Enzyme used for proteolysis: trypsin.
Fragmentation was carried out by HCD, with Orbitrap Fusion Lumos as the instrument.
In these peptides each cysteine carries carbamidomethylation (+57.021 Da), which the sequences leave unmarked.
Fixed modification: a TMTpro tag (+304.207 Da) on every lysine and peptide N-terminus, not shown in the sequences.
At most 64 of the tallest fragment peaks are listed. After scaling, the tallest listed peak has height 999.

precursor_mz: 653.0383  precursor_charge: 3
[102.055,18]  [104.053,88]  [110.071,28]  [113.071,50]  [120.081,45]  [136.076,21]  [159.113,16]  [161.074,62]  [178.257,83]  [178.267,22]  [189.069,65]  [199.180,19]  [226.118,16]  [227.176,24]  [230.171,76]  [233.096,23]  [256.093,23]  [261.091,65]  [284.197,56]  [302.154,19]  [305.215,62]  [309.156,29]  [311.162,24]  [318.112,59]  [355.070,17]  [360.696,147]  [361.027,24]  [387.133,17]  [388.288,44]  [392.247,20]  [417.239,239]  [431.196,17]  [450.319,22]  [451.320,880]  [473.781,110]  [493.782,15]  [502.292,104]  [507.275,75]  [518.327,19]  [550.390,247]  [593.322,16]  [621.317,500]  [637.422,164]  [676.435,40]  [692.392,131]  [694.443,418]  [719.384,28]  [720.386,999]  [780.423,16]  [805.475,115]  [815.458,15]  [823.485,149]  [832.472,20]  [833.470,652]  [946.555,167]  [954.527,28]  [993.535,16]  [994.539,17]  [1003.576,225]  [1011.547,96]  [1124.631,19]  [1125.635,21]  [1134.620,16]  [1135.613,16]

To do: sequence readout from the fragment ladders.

The precursor's neutral mass is 1956.093 Da, given m/z 653.0383 and charge 3+.

For the y series, read from the C-terminus and start from water plus a proton (19.018):
y1 451.320: +432.302 = K(+304.21)
y2 550.390: +99.070 = V
y3 637.422: +87.032 = S
y4 694.443: +57.021 = G
y5 823.485: +129.042 = E
y6 954.527: +131.042 = M
y7 1011.547: +57.020 = G
y8 1124.631: +113.084 = L/I
Final y -> MH+: 832.47 = a gap of unknown composition

b series, read from the N-terminus, beginning at a proton (1.007):
b1 392.247: +391.240 = S with the terminal +304.21
b2 507.275: +115.028 = D
b3 621.317: +114.042 = N
b4 720.386: +99.069 = V
b5 833.470: +113.084 = L/I
b6 946.555: +113.085 = L/I
b7 1003.576: +57.021 = G
b8 1134.620: +131.044 = M

The peptide that matches is SDNVLLGMEGSVK, with a calculated mass of 1956.085 Da. The steps do not tell L from I, so the letters chosen there are not shown by the ladders.

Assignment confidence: 0.99
Annotation: 451.320 (y1), 550.390 (y2), 637.422 (y3), 694.443 (y4), 823.485 (y5), 954.527 (y6), 1011.547 (y7), 1124.631 (y8), 392.247 (b1), 507.275 (b2), 621.317 (b3), 720.386 (b4), 833.470 (b5), 946.555 (b6), 1003.576 (b7), 1134.620 (b8), 676.435 (y4-H2O), 805.475 (y5-H2O), 993.535 (y7-H2O), 815.458 (b5-H2O), 593.322 (a3), 692.392 (a4), 161.074 (internal GM-CO), 189.069 (internal GM), 199.180 (internal LL-CO), 227.176 (internal LL), 233.096 (internal ME-CO), 261.091 (internal ME), 284.197 (internal LLG), 302.154 (internal LGM), 318.112 (internal GME), 431.196 (internal LGME), 102.055 (imm(E)), 104.053 (imm(M)), 305.215 (intact tag), 994.539 (y7-H2O+i), 1125.635 (y8+i)